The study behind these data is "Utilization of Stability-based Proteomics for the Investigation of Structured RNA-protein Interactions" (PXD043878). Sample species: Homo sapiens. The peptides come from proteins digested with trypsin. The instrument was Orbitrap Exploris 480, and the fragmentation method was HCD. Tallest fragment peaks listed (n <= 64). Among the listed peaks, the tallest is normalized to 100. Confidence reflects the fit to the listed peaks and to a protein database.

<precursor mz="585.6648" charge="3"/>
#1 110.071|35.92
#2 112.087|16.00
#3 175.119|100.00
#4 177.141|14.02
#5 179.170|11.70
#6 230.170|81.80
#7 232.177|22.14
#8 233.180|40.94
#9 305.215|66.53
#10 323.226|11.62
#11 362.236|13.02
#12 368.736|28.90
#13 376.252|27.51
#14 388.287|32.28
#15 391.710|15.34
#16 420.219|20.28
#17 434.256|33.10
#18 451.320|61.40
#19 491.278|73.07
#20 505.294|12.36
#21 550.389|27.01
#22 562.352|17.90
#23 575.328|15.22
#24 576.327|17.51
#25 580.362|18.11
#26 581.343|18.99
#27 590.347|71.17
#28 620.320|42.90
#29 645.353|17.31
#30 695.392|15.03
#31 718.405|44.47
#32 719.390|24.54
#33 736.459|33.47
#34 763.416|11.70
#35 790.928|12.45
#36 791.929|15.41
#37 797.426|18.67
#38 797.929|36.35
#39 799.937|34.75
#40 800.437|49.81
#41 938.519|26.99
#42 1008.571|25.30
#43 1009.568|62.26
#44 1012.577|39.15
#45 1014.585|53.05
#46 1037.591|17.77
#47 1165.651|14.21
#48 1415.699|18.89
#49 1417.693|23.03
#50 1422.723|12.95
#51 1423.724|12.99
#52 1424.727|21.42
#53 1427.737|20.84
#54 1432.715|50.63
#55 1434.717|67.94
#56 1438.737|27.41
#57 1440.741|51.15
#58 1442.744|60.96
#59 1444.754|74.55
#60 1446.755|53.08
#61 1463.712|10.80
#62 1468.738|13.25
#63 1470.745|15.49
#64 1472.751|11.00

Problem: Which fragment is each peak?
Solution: y1 = 175.119; y3 = 736.459; y3²⁺ = 368.736; y5 = 938.519; y6 = 1037.591; y7 = 1165.651; b1 = 362.236; b2 = 491.278; b3 = 590.347; b4 = 718.405; a3 = 562.352; immonium R-NH3 = 112.087; whole tag = 305.215

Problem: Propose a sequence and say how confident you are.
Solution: (tmtpro)-GEVQVSDK(tmtpro)ER, high

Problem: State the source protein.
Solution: Ribosome maturation protein SBDS (SBDS, Q9Y3A5), residues 91 to 100.

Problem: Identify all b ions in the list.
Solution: b1, b2, b3 and b4.

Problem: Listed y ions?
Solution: y1, y3, y5, y6 and y7.